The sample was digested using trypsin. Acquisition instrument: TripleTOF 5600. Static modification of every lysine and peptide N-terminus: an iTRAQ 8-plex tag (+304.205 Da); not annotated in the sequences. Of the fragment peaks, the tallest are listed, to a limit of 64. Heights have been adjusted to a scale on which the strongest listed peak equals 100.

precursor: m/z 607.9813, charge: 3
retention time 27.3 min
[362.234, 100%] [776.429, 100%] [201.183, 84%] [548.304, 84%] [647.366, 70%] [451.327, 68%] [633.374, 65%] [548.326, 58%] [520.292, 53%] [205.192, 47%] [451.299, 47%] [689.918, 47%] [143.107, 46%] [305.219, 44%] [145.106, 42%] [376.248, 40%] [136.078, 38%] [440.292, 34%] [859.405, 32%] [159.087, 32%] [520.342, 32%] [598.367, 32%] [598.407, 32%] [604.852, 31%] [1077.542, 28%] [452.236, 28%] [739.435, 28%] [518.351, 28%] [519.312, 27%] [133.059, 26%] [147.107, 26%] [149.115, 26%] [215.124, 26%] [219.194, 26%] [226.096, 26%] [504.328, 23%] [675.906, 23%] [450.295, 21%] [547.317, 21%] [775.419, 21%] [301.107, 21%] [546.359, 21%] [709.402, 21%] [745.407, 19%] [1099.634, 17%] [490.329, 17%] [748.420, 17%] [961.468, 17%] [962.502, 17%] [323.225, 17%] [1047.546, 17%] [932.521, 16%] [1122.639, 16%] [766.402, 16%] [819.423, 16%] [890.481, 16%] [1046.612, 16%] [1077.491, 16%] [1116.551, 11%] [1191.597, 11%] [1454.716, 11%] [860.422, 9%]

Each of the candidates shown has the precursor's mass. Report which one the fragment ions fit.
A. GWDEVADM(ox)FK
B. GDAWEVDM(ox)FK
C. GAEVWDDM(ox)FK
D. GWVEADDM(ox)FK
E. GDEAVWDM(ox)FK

Choice D (GWVEADDM(ox)FK).

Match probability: 99%
Assigned peaks:
b1+	362.234
b4+	776.429
b2+	548.304
b3+	647.366
y1+	451.327
a2+	520.292
Imm-W	159.087
y2+	598.367
y3+	745.407
a4+	748.420
b6+	962.502
b7+	1077.491
y4+	860.422